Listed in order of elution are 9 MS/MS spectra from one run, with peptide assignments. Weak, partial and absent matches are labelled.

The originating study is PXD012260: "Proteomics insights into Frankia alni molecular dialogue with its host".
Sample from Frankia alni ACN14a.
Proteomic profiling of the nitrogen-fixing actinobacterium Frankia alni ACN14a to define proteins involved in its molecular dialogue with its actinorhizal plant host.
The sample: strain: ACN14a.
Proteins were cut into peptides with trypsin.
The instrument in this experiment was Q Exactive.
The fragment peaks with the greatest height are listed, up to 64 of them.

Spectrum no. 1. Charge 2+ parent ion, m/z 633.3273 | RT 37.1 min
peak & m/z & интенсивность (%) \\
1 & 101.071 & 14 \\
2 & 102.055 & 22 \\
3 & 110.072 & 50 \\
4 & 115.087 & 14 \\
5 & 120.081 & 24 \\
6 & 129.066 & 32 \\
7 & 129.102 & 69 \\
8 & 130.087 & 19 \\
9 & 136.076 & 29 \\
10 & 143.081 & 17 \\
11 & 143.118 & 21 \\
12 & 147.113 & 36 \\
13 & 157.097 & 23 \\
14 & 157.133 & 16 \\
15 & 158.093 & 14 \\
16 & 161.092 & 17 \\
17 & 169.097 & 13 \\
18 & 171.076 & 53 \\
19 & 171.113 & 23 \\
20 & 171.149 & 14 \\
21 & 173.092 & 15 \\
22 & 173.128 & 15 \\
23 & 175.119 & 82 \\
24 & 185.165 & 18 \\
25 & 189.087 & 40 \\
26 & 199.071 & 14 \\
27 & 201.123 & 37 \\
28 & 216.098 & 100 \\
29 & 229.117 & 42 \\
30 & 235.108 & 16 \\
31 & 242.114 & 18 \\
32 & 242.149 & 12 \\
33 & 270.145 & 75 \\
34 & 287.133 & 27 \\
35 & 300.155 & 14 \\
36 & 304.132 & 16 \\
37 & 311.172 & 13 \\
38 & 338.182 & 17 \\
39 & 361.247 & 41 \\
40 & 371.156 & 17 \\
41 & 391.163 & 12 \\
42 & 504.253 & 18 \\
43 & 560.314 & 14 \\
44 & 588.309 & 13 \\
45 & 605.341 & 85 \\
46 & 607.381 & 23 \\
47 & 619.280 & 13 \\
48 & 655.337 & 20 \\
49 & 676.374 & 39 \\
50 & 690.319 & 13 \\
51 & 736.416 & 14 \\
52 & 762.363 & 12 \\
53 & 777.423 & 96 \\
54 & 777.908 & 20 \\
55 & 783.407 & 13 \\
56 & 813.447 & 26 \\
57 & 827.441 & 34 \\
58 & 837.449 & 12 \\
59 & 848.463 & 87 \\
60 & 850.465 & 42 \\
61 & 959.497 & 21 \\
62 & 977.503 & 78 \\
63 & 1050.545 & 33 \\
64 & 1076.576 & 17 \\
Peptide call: STVEATAPFVSR via the M+1 peak (confidence 90%)
Mods: none; Formula: C55H89N15O19; Calculated monoisotopic mass: 1263.6459 Da; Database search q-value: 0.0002
What each peak is:
102.06: E immonium
120.08: F immonium
158.09: y1-NH3
161.09: a2
171.08: b2-H2O
175.12: y1
189.09: b2
270.15: b3-H2O
300.16: int VEA
588.31: y5-NH3
605.34: y5
676.37: y6
777.42: y7
848.46: y8
959.50: y9-H2O
977.50: y9
1076.58: y10

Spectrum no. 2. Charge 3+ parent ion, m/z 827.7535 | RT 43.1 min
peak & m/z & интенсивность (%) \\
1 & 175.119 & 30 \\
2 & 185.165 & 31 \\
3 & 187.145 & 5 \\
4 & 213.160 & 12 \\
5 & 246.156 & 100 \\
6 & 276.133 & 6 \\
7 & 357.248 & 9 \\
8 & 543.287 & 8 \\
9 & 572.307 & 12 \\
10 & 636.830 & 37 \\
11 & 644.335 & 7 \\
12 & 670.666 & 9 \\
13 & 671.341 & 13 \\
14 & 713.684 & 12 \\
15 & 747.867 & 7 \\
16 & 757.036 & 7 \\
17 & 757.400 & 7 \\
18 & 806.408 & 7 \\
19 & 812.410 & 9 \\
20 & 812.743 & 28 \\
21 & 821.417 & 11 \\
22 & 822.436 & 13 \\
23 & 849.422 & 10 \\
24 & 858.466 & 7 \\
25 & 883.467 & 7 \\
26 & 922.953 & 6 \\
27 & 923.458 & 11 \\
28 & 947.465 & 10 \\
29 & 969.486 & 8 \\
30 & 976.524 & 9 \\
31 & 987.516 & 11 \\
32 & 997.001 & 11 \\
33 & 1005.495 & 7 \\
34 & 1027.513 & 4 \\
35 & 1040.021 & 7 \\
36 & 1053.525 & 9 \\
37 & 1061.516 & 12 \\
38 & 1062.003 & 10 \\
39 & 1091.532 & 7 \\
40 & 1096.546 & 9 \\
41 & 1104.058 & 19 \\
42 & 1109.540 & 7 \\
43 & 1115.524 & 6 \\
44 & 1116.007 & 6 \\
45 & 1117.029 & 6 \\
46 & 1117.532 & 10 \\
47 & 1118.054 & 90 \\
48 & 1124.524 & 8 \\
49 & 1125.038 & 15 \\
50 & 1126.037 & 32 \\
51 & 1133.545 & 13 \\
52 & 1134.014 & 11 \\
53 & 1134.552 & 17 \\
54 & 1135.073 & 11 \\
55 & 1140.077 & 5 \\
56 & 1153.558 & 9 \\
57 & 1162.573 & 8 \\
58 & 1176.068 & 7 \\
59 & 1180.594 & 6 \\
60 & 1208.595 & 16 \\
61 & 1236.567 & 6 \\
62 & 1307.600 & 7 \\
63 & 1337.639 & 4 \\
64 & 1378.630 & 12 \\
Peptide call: LVEEFSFAREERETLTPAEAR via the M+1 peak (confidence 99%)
Mods: none; Formula: C108H170N30O37; Calculated monoisotopic mass: 2479.2343 Da; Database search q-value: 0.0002
What each peak is:
175.12: y1
185.17: a2
213.16: b2
246.16: y2
543.29: y5
572.31: y10(2+)
636.83: y11(2+)
644.34: y6
713.68: y18(3+)
806.41: y14-NH3(2+)
821.42: p-H2O(3+)
858.47: y8
922.95: y16-H2O(2+)
923.46: b8
969.49: b16(2+)
987.52: y9
997.00: y17-NH3(2+)
1005.50: y17(2+)
1053.53: b18(2+)
1061.52: y18-NH3(2+)
1109.54: b19-NH3(2+)
1118.05: b19(2+)
1126.04: y19-NH3(2+)
1134.55: y19(2+)
1153.56: b20(2+)
1180.59: a10
1208.60: b10
1337.64: b11

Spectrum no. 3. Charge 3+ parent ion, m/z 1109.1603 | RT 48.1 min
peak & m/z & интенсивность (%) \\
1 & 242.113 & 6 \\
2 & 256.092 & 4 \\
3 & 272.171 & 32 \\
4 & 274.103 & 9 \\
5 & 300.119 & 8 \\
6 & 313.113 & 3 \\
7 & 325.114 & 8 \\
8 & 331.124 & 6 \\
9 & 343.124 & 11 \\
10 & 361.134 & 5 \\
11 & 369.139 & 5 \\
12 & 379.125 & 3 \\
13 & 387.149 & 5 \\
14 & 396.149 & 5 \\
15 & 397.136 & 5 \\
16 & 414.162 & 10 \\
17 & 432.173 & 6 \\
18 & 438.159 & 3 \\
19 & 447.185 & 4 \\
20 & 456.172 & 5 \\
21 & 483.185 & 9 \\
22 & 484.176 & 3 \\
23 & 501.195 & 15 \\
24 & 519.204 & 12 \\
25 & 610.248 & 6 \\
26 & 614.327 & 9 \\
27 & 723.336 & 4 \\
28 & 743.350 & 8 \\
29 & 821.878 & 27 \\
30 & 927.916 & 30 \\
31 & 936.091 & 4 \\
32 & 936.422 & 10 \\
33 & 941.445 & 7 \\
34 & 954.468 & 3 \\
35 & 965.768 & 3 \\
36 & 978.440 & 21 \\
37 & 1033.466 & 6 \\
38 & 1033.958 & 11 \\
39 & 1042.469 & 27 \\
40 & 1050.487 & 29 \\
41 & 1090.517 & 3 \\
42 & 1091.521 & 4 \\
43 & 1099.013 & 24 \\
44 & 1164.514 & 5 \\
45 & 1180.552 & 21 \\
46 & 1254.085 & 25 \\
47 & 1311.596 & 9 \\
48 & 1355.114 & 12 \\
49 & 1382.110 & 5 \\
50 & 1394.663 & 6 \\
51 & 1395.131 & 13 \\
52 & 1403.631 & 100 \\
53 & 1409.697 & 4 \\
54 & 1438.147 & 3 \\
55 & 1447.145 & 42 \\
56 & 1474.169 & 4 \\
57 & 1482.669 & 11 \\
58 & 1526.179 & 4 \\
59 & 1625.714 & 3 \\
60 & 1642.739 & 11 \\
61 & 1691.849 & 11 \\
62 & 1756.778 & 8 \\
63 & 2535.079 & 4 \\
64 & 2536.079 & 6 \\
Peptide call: GDTSASPSDFYIQTPDGTRYDGSYENVEPR via the M+1 peak (confidence 99%)
Mods: none; Formula: C142H206N38O55; Calculated monoisotopic mass: 3323.4491 Da; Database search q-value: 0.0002
What each peak is:
256.09: b3-H2O
272.17: y2
274.10: b3
300.12: int PSD
343.12: b4-H2O
361.13: b4
387.15: int SPSD
414.16: b5-H2O
432.17: b5
447.19: int PSDF
501.20: b6-H2O
519.20: b6
610.25: int PSDFY
614.33: y5
723.34: int PSDFYI
821.88: y14(2+)
927.92: y16(2+)
978.44: y17(2+)
1033.47: y9-NH3
1033.96: y18-NH3(2+)
1042.47: y18(2+)
1050.49: y9
1099.01: y19(2+)
1180.55: y20(2+)
1254.09: y21(2+)
1311.60: y22(2+)
1355.11: y23(2+)
1395.13: y24-NH3(2+)
1403.63: y24(2+)
1438.15: y25-H2O(2+)
1447.15: y25(2+)
1474.17: y26-NH3(2+)
1482.67: y26(2+)
1526.18: y27(2+)
1625.71: y14-NH3
1642.74: y14

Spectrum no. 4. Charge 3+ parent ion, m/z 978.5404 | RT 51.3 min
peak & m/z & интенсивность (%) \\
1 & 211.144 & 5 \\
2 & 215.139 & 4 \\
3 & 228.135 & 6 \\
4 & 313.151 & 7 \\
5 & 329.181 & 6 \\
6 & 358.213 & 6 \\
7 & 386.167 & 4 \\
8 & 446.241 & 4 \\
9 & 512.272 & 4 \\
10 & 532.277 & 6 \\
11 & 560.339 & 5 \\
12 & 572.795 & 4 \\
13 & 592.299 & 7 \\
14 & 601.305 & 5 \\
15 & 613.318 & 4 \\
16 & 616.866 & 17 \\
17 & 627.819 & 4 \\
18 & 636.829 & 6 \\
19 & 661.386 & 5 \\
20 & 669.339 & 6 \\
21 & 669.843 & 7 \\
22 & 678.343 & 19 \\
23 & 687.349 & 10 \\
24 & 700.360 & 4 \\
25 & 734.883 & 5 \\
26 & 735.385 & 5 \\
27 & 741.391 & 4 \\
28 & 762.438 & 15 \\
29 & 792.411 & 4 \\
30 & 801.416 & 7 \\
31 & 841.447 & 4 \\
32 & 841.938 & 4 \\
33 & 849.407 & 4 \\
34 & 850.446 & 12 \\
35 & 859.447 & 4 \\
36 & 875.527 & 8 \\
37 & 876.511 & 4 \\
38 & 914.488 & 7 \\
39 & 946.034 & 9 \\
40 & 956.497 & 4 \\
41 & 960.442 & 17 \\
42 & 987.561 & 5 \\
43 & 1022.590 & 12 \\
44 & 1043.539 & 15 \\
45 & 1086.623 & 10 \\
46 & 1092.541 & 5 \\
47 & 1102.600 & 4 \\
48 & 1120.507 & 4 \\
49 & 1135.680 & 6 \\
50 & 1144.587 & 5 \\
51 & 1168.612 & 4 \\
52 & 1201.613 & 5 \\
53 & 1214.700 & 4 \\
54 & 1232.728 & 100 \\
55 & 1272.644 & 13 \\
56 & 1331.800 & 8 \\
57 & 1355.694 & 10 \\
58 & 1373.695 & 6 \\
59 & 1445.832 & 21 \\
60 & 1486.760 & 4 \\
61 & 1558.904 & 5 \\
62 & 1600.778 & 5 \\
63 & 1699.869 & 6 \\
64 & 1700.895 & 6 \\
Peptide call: STGGTKPATLETGATINVPLFITTGEKVK via the M+2 peak (confidence 99%)
Mods: none; Formula: C130H219N33O43; Calculated monoisotopic mass: 2930.5965 Da; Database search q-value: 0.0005
What each peak is:
211.14: int PL
215.14: int TL
228.14: int IN
329.18: int TIN
358.21: int PLF
386.17: b5-H2O
512.27: int PATLE
532.28: b6
560.34: y5
572.80: b12(2+)
592.30: b13-H2O(2+)
601.31: b13(2+)
613.32: int PATLET
616.87: y11(2+)
627.82: b14-H2O(2+)
636.83: b14(2+)
661.39: y6
678.34: b15-H2O(2+)
687.35: b15(2+)
700.36: b8
734.88: b16-H2O(2+)
735.39: b16-NH3(2+)
762.44: y7
792.41: b17-NH3(2+)
801.42: b9
841.45: b18-H2O(2+)
841.94: b18-NH3(2+)
850.45: b18(2+)
875.53: y8
914.49: b10
1022.59: y9
1043.54: b11
1135.68: y10
1144.59: b12
1201.61: b13
1214.70: y11-H2O
1232.73: y11
1272.64: b14
1331.80: y12
1355.69: b15-H2O
1373.70: b15
1445.83: y13
1486.76: b16
1558.90: y14
1699.87: b18

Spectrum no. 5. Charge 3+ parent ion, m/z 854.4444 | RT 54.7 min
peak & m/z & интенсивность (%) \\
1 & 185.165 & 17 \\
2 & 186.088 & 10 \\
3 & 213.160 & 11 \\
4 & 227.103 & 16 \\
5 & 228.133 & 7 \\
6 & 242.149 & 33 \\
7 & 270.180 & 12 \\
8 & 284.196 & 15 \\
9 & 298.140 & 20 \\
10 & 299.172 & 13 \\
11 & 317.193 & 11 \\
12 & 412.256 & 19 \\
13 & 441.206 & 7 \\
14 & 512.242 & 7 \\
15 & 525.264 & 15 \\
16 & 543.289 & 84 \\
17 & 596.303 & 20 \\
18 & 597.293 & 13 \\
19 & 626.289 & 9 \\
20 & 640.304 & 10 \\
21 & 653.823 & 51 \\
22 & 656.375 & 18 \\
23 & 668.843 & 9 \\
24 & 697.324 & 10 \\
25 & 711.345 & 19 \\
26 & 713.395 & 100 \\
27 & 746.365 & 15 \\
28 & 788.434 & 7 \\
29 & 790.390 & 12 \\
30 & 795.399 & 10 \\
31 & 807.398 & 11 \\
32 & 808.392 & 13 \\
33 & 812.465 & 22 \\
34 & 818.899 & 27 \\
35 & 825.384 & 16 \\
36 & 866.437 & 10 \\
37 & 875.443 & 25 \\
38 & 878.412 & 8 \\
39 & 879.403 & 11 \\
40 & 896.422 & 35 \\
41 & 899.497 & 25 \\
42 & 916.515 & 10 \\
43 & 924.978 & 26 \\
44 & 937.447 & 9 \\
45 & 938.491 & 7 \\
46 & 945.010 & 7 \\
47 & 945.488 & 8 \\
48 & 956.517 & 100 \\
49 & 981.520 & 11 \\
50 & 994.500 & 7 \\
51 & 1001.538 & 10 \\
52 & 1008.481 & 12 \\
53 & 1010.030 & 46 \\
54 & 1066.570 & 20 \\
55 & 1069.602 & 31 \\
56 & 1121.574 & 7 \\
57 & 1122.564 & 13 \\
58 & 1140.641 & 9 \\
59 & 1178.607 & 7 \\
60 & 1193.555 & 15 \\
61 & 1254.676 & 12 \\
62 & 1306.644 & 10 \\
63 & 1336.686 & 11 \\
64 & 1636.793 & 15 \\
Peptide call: NAPGSAGAAGAAPEALNALGSVGIPEAAR via the M+1 peak (confidence 99%)
Mods: none; Formula: C108H178N34O38; Calculated monoisotopic mass: 2559.3041 Da; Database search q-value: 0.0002
What each peak is:
186.09: b2
227.10: int PE
228.13: int LN
242.15: int ALG
270.18: int VGI
298.14: int APE
299.17: int ALN
317.19: y3
412.26: int LNAL
525.26: int PEALN
543.29: y5
596.30: int PEALNA
626.29: b8
656.38: y6
697.32: b9
713.40: y7
812.47: y8
825.38: b11
878.41: b12-H2O
879.40: b12-NH3
896.42: b12
899.50: y9
956.52: y10
1069.60: y11
1140.64: y12
1193.56: b15
1254.68: y13
1306.64: b16

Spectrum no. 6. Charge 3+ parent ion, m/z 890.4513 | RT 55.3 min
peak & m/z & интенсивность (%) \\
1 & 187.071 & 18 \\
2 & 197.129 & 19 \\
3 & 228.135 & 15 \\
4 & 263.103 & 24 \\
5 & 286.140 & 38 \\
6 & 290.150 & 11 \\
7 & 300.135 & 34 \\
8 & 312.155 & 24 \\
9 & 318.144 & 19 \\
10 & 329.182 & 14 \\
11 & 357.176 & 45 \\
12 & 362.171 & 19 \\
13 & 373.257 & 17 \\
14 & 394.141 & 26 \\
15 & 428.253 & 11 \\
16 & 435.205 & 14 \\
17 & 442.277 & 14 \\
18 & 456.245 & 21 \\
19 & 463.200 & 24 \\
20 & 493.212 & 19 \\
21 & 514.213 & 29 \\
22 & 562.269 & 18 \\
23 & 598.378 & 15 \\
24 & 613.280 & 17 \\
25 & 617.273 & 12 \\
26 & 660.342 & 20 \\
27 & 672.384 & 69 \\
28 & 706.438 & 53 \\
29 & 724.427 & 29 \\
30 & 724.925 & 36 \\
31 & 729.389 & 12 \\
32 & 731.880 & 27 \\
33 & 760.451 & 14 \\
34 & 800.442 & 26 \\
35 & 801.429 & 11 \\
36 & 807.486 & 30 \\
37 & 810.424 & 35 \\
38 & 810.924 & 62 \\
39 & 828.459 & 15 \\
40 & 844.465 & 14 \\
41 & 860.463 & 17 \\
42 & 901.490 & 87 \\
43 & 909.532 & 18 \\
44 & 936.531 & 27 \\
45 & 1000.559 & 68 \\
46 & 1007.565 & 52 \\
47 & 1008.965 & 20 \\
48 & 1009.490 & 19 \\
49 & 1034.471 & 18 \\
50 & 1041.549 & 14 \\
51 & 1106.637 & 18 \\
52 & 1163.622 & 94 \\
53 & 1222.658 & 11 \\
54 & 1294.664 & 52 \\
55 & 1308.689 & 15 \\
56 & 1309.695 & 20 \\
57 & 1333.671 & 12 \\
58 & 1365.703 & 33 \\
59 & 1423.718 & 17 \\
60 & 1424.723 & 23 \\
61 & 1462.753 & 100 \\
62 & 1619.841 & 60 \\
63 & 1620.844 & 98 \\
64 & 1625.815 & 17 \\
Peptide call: AVGEVVDFMVPVDSDVAETPHVVVR via the M+3 peak (confidence 90%)
Mods: none; Formula: C118H188N30O38S; Calculated monoisotopic mass: 2665.3422 Da; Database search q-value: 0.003
What each peak is:
228.14: b3
286.14: int VGE
312.16: int PVD
329.18: a4
357.18: b4
362.17: int VDF
373.26: y3
394.14: int DFM
428.25: a5
456.25: b5
493.21: int VDFM
514.21: int PVDSD
613.28: int PVDSDV
706.44: y6
807.49: y7
810.42: y15(2+)
810.92: y15(2+)+i
936.53: y8
1007.57: y9
1106.64: y10
1308.69: y12
1309.70: y12+i
1423.72: y13
1424.72: y13+i
1619.84: y15
1620.84: y15+i

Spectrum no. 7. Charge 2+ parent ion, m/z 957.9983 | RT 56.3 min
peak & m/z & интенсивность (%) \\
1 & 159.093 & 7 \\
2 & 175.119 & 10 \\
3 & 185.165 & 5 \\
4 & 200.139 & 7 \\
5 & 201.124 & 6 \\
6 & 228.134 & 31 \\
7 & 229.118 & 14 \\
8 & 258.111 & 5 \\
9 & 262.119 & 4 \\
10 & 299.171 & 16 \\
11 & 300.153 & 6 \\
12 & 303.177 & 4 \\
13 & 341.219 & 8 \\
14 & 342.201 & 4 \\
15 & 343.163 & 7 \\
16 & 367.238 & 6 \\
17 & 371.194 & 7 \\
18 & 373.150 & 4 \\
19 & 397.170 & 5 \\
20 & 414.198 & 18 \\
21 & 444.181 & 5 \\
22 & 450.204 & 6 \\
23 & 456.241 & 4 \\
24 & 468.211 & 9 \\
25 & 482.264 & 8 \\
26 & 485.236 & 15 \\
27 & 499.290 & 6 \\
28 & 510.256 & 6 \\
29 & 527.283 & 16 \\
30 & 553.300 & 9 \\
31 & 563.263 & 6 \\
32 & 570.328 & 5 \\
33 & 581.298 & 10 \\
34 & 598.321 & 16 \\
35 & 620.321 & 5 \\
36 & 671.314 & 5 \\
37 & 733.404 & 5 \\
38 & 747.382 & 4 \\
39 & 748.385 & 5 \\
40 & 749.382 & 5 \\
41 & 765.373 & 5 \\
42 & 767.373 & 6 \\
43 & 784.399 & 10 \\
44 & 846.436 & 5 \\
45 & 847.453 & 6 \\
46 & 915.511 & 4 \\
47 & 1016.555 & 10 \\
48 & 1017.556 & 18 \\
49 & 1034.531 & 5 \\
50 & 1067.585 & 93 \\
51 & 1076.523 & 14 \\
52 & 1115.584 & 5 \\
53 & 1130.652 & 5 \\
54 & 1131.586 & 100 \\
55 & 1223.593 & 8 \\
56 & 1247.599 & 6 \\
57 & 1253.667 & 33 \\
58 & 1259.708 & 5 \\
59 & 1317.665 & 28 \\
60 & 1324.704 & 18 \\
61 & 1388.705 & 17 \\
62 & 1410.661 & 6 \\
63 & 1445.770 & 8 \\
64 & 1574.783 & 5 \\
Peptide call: ADINLAWPTAEIAVM(+15.99)GAR (confidence 90%)
Mods: oxidation on M15; Formula: C84H135N23O26S; Calculated monoisotopic mass: 1913.9669 Da; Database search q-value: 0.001
What each peak is:
159.09: W immonium
175.12: y1
299.17: int NLA
300.15: b3
303.18: y3
341.22: int INL
343.16: int DIN
397.17: b4-NH3
414.20: b4
499.29: a5
510.26: b5-NH3
527.28: b5
570.33: a6
581.30: b6-NH3
598.32: b6
620.32: y6
733.40: y7
767.37: b7-NH3
784.40: b7
1034.53: y10
1067.59: y11-CH4SO
1131.59: y11
1253.67: y12-CH4SO
1317.67: y12
1324.70: y13-CH4SO
1388.71: y13

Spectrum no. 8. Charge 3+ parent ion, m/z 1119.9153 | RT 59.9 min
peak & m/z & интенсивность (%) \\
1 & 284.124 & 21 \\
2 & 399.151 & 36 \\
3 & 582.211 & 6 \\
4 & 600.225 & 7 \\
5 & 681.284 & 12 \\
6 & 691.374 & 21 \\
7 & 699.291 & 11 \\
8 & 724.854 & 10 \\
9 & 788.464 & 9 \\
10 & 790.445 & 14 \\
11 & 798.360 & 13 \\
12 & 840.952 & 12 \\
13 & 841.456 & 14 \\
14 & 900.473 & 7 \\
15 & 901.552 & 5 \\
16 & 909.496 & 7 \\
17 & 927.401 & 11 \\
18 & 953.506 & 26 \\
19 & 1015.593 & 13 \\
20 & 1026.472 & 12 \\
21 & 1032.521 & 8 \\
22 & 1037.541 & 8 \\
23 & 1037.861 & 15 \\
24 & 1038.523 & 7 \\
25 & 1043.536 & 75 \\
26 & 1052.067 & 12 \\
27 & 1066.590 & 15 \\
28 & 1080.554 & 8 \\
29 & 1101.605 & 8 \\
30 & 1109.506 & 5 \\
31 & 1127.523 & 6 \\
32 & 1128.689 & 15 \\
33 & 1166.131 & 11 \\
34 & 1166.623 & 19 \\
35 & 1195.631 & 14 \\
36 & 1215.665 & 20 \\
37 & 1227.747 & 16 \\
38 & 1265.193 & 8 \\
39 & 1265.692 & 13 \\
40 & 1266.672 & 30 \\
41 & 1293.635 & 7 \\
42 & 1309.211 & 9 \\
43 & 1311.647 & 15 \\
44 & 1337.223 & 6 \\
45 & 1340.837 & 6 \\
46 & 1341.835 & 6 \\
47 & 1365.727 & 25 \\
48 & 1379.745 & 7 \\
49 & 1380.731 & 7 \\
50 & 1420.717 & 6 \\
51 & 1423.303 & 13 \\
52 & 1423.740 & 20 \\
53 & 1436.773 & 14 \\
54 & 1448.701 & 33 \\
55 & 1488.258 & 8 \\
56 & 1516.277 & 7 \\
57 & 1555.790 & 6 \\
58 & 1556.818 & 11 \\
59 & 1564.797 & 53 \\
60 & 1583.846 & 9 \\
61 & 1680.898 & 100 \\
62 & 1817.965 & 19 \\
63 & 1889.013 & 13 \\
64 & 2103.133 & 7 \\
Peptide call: VQPGEDGGSVVEVTLAHPFGIAEIYVGTVTGTR via the M+2 peak (confidence 65%) or VQ(+0.98)PGEDGGSVVEVTLAHPFGIAEIYVGTVTGTR via the M+1 peak (confidence 30%)
Either deamidation, or the instrument picked a heavier isotope.
What each peak is for the first candidate:
284.12: int PGE
399.15: int PGED
691.37: y7
790.45: y8
840.95: y16(2+)
841.46: y16(2+)+i
900.47: y17-H2O(2+)
909.50: y17(2+)
953.51: y9
1043.54: y31(3+)
1052.07: y20(2+)
1066.59: y10
1101.61: y21(2+)
1166.13: y22(2+)
1166.62: y22(2+)+i
1195.63: y11
1215.67: y23(2+)
1265.19: y24(2+)
1265.69: y24(2+)+i
1266.67: y12
1337.22: y26(2+)
1365.73: y27(2+)
1379.75: y13
1436.77: y14
1516.28: y30(2+)
1555.79: y31-H2O(2+)
1564.80: y31(2+)
1583.85: y15
1680.90: y16
1817.97: y17
1889.01: y18
2103.13: y20

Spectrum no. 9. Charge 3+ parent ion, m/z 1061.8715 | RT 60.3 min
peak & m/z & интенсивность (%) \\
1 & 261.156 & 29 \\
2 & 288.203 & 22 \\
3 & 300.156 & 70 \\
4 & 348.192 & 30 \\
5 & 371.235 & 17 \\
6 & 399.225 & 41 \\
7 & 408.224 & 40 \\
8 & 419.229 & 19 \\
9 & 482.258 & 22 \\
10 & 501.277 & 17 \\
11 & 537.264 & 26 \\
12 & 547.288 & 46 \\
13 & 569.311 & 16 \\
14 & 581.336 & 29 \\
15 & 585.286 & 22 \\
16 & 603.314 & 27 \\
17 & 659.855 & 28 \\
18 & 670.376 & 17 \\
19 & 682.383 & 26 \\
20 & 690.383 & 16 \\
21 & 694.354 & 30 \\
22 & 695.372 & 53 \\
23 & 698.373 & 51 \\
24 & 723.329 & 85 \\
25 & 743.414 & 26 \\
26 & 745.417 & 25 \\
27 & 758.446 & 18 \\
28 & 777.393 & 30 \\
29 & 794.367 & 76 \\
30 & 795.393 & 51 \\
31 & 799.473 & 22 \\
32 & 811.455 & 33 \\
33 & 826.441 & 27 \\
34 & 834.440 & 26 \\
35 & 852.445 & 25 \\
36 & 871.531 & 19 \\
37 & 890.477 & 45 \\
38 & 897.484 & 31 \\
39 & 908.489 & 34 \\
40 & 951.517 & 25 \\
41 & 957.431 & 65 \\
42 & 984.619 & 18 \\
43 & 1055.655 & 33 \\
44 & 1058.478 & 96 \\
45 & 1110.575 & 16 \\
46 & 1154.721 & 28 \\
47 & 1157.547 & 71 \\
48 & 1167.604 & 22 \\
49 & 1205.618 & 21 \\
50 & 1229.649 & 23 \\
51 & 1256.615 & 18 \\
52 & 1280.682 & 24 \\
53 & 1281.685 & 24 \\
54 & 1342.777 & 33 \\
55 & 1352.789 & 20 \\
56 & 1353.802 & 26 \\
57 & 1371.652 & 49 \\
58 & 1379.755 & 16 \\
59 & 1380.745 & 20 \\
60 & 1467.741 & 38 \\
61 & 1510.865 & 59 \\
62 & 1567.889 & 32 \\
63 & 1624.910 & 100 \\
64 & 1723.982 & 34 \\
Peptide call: LEGEVGIIGNGAGLVMSTLDVVTYAGEEFGGK via the M+1 peak (confidence 98%)
Mods: none; Formula: C140H224N34O48S; Calculated monoisotopic mass: 3181.5853 Da; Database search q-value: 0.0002
What each peak is:
261.16: y3
300.16: b3
399.23: int EVGI
408.22: y4
537.26: y5
585.29: b6
670.38: a7
698.37: b7
723.33: y7
794.37: y8
811.46: b8
957.43: y9
1058.48: y10
1110.58: b12
1157.55: y11
1167.60: b13
1256.62: y12
1280.68: b14
1281.69: b14+i
1371.65: y13
1379.76: b15